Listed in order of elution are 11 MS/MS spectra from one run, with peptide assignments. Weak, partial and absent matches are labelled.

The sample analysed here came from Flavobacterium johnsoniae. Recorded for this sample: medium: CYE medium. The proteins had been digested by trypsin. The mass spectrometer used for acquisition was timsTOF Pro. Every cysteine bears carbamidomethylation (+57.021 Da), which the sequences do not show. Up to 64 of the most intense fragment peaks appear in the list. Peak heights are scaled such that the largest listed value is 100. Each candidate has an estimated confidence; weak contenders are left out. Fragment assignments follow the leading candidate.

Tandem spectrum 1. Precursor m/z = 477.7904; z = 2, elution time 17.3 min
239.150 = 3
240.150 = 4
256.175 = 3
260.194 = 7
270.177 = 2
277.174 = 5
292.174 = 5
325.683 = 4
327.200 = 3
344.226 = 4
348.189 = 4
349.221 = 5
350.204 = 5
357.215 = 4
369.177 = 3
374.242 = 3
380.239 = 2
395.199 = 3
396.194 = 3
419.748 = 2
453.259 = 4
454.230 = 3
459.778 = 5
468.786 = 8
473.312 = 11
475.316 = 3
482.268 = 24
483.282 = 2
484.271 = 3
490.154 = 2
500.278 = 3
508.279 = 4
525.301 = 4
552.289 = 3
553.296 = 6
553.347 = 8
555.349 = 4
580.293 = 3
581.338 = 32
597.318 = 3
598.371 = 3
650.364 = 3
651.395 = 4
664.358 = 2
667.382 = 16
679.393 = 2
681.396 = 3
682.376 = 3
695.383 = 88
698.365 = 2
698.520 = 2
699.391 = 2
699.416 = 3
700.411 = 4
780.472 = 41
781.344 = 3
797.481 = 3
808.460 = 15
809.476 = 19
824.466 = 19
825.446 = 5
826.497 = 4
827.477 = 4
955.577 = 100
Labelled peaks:
260.194: y2 +IK
374.242: y3 +N
473.312: y4 +V
699.416: y6 +PE
350.204: y6++
256.175: b2 +VR
482.268: b4 +PE
581.338: b5 +V
695.383: b6 +N
348.189: b6++
808.460: b7 +I
357.215: y3-NH3
681.396: y6-H2O
682.376: y6-NH3
419.748: y7-NH3++
239.150: b2-NH3
553.347: a5
667.382: a6
780.472: a7
468.786: p-H2O++
327.200: VNI internal
553.296: PEVNI internal
Candidate: VRPEVNIK
Confidence: very high, 98%
Other possibilities: n/a
Explained intensity: 52%
Precursor neutral mass: 953.566 Da

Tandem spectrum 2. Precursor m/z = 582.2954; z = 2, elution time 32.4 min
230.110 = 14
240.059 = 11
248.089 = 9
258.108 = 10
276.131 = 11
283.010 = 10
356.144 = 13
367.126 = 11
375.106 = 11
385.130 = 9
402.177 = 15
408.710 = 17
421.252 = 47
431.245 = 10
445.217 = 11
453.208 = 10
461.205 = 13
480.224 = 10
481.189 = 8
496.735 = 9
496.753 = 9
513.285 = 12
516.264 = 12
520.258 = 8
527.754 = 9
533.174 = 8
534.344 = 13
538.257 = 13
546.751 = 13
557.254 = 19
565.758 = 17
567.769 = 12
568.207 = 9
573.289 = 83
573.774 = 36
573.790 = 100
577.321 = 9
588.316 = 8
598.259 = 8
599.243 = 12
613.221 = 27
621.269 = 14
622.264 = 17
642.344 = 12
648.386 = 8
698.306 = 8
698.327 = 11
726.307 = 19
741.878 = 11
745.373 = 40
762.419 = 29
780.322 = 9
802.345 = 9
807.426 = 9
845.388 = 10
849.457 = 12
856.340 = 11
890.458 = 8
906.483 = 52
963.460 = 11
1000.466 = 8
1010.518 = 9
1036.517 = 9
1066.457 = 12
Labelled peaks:
421.252: y3 +FVR
534.344: y4 +I
648.386: y5 +N
762.419: y6 +N
849.457: y7 +S
906.483: y8 +G
258.108: b2 +QE
385.130: b4-NH3
613.221: b6-NH3
726.307: b7-NH3
230.110: a2
573.289: p-H2O++
573.774: p-NH3++
573.790: p-H2O++ isotope
Candidate: QEGSNNIFVR
Confidence: very high, 99%
Other possibilities: n/a
Explained intensity: 44%
Protein: TonB-dependent receptor (Fjoh_0545, A5FMJ2)
Location: 166-175
Precursor neutral mass: 1162.576 Da

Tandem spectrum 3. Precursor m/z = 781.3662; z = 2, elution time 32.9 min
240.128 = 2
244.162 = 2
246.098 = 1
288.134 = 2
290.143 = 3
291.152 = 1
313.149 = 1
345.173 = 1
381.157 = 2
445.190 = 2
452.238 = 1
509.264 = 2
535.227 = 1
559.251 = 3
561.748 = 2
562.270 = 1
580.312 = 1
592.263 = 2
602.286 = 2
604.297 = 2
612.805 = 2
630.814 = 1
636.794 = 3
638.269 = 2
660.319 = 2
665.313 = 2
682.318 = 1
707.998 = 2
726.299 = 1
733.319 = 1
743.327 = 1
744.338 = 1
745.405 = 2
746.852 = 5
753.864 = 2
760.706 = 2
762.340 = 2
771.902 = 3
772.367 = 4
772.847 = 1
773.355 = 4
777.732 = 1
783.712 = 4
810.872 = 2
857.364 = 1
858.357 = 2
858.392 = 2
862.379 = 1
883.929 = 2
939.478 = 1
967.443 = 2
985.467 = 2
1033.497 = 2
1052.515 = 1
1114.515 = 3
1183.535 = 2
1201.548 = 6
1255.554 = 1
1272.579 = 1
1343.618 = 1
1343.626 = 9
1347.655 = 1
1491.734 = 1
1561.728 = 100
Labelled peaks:
743.327: y5
857.364: y6 +N
985.467: y7 +K
1114.515: y8 +E
1201.548: y9 +S
1272.579: y10 +A
636.794: y10++
1343.626: y11 +A
562.270: y4-H2O
726.299: y5-NH3
1183.535: y9-H2O
592.263: y9-H2O++
1255.554: y10-NH3
559.251: b6-H2O
772.367: p-H2O++
772.847: p-NH3++
1561.728: p
Candidate: AFAASEKNYEFER
Confidence: very high, 99%
Other possibilities: n/a
Explained intensity: 62%
Protein: CarboxypepD_reg-like domain-containing protein (SAMN05444388_103111, A0A1M5KKC6)
Location: 658-670
Precursor neutral mass: 1560.718 Da

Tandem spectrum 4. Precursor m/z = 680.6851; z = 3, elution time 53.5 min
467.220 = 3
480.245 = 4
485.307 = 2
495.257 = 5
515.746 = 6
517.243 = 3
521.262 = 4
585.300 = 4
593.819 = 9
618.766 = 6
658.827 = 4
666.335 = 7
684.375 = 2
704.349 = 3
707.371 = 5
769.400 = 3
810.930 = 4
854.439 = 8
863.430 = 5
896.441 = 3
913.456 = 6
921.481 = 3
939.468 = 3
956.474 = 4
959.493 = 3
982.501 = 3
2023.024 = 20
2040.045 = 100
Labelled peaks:
707.371: y6
854.439: y7 +F
982.501: y8 +Q
769.400: y13++
956.474: y17++
959.493: b9
480.245: b9++
810.930: y14-H2O++
684.375: b7-H2O
521.262: b10-NH3++
585.300: b11-NH3++
658.827: b12-NH3++
2040.045: p
Candidate: KSADTKAEQVQFEFNIGK
Confidence: high, 90%
Other possibilities: n/a
Explained intensity: 64%
Precursor neutral mass: 2039.033 Da

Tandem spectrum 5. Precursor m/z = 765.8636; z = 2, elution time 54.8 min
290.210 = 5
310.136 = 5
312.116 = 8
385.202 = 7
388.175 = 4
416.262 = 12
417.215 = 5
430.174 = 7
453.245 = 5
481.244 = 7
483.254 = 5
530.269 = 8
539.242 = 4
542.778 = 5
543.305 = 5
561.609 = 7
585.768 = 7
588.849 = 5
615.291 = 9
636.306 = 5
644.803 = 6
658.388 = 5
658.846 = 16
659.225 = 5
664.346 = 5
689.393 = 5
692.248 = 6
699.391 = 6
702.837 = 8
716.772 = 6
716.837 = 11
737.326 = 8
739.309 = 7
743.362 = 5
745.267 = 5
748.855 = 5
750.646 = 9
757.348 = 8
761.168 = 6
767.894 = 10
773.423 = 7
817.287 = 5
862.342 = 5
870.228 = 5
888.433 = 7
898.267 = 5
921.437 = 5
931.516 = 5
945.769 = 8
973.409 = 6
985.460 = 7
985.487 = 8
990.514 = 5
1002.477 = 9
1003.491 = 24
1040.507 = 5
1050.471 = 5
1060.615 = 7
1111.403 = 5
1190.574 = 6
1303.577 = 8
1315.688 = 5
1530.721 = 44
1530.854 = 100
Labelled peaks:
416.262: y4
658.388: y6 +EI
773.423: y7 +D
888.433: y8 +D
1002.477: y9 +N
1303.577: y11 +DW
985.460: y9-NH3
757.348: p-NH3++
1530.721: p
Candidate: VQDWNDDEIGAIR
Confidence: high, 90%
Other possibilities: n/a
Explained intensity: 19%
Protein: Small ribosomal subunit protein uS13 (rpsM, A5FN18)
Location: 45-57
Precursor neutral mass: 1529.713 Da

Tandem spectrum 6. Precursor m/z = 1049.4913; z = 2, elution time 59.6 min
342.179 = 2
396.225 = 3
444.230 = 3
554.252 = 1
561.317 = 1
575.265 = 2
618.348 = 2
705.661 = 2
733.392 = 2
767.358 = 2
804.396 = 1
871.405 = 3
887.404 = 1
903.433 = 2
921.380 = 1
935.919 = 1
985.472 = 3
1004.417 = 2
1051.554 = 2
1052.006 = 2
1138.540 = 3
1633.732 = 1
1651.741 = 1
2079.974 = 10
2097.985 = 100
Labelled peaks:
561.317: y5
618.348: y6 +G
1138.540: y11
935.919: y18++
985.472: y19++ +V
342.179: b4
903.433: b9
1633.732: b17-NH3
2097.985: p
Candidate: AGVNFANQTGGSDFNGISVDK
Confidence: high, 90%
Other possibilities: n/a
Explained intensity: 75%
Protein: Outer membrane protein beta-barrel domain-containing protein (Fjoh_0127, A5FNR2)
Location: 29-49
Precursor neutral mass: 2096.968 Da

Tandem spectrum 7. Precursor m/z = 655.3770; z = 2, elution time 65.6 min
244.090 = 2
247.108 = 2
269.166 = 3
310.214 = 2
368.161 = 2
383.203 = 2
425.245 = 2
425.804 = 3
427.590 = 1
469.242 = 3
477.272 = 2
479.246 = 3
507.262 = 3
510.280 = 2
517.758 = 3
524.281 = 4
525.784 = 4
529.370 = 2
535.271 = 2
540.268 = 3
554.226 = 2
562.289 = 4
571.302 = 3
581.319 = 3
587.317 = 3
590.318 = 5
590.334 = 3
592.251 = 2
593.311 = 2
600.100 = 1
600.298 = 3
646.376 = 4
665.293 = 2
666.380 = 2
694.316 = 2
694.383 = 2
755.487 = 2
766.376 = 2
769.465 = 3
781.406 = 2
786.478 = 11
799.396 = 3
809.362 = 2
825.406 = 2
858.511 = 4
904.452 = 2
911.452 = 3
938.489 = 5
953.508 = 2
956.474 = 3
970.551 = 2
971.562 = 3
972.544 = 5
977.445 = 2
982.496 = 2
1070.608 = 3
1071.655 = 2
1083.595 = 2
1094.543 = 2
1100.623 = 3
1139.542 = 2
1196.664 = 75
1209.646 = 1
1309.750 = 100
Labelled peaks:
786.478: y7
971.562: y9 +NA
1196.664: y12 +PGA
524.281: b6
694.383: b8 +GI
477.272: y9-H2O++
590.318: y12-NH3++
507.262: b6-NH3
646.376: p-H2O++
1309.750: p
Candidate: IPGANAGIENILK
Confidence: high, 90%
Other possibilities: n/a
Explained intensity: 61%
Precursor neutral mass: 1308.739 Da

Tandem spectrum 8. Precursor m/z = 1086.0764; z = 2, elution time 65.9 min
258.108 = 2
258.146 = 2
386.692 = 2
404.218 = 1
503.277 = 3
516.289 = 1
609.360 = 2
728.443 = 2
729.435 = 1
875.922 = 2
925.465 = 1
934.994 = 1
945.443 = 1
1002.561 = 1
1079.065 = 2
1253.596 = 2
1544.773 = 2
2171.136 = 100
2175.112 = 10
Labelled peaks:
404.218: y3 +EQK
503.277: y4 +V
728.443: y6 +PK
1544.773: y13
258.146: y2-NH3
609.360: b6-H2O
2171.136: p
Candidate: LLTADIDVTNNSWPKVEQK
Confidence: low, 60%
Other possibilities: n/a
Precursor neutral mass: 2170.138 Da

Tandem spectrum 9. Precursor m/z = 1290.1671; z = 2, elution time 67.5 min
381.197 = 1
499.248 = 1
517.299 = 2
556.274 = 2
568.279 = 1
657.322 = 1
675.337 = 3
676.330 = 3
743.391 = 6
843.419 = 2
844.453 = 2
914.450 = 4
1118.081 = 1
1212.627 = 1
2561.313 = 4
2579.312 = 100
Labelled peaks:
517.299: y5
743.391: y7 +PE
844.453: y8 +T
1118.081: y23++
675.337: b8
843.419: b10 +PA
914.450: b11 +A
556.274: b7-H2O
657.322: b8-H2O
2579.312: p
Candidate: SASVASATPAAPANPTVELTPELAEGK
Confidence: high, 90%
Other possibilities: n/a
Explained intensity: 91%
Protein: Hypothetical lipoprotein (Fjoh_2192, A5FHU7)
Location: 23-49
Precursor neutral mass: 2578.320 Da

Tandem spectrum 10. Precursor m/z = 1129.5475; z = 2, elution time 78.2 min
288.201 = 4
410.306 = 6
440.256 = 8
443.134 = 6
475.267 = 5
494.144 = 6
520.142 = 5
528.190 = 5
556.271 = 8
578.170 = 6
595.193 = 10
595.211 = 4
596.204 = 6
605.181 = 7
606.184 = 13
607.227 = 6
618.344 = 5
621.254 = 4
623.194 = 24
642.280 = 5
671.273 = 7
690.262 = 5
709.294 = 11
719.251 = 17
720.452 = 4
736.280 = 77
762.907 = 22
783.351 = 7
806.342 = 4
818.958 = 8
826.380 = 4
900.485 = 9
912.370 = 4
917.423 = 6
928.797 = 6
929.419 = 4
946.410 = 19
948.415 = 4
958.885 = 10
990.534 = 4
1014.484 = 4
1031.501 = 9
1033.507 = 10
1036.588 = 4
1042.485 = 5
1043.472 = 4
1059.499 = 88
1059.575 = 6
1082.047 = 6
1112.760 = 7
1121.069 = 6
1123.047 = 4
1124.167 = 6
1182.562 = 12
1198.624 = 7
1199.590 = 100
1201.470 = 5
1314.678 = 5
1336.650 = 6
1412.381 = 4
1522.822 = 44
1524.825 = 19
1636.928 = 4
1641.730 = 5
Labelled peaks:
288.201: y2 +IR
1031.501: y8
1199.590: y10 +PA
1522.822: y13 +PLI
623.194: b5
736.280: b6 +L
946.410: b8 +PL
1059.499: b9 +I
1641.730: b14
1014.484: y8-NH3
1182.562: y10-NH3
605.181: b5-H2O
719.251: b6-NH3
1042.485: b9-NH3
Candidate: DNDDYLPLIPANNWNNTIR
Confidence: low, 45%
Other possibilities: DNDDYLPLIPANNWNNTLR, low, 45%
Precursor neutral mass: 2257.080 Da

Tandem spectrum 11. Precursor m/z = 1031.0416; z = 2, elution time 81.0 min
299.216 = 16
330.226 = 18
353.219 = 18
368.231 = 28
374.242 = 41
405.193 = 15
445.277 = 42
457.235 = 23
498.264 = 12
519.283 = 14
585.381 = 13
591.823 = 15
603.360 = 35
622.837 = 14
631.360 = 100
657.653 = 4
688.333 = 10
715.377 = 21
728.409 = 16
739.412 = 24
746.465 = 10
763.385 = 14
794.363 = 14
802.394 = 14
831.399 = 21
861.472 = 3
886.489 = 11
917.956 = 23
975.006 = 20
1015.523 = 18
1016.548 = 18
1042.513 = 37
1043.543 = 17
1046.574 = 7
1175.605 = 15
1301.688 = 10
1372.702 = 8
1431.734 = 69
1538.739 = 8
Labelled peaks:
763.385: y8
1046.574: y11 +LAV
1175.605: y12 +E
917.956: y18++
374.242: b3 +LIF
445.277: b4 +A
631.360: b5 +W
728.409: b6 +P
886.489: b8 +SA
1015.523: b9 +E
603.360: a5
405.193: FAW internal
Candidate: LIFAWPSAELAVMGGTQAAK
Confidence: high, 90%
Other possibilities: n/a
Explained intensity: 41%
Precursor neutral mass: 2060.069 Da